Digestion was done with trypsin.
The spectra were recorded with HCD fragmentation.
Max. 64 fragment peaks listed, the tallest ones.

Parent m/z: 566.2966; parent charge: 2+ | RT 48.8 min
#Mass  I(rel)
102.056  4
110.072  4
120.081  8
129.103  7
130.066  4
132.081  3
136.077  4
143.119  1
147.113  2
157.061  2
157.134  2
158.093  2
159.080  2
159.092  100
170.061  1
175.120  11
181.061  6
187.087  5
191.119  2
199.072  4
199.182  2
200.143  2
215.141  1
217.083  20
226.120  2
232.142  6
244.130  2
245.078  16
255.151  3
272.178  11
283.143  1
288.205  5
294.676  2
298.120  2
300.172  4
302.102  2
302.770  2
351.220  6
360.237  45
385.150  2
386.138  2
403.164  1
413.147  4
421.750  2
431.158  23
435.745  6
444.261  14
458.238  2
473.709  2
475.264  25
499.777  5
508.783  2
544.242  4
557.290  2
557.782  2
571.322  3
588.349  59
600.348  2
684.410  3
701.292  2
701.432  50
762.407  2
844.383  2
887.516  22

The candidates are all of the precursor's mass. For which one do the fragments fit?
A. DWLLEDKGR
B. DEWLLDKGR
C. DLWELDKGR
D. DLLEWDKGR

B, that is, DEWLLDKGR.

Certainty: high
Assigned peaks:
W immonium 159.092
y5 588.349
y6 701.432
y3 360.237
y4 475.264
b3 431.158
y7 887.516
a2 217.083
b2 245.078
y7^2 444.261
internal-WL-CO 272.178
y1 175.120
y6^2 351.220
y2 232.142
y7-NH3^2 435.745
y8-H2O^2 499.777
b4 544.242
internal-WL 300.172
E immonium 102.056
b3-H2O 413.147
y5-NH3 571.322
y6-NH3 684.410
y4-NH3 458.238
y8^2 508.783
y1-NH3 158.093
internal-DK 244.130
y5^2 294.676
precursor-NH3^2 557.782
precursor-H2O^2 557.290
a3 403.164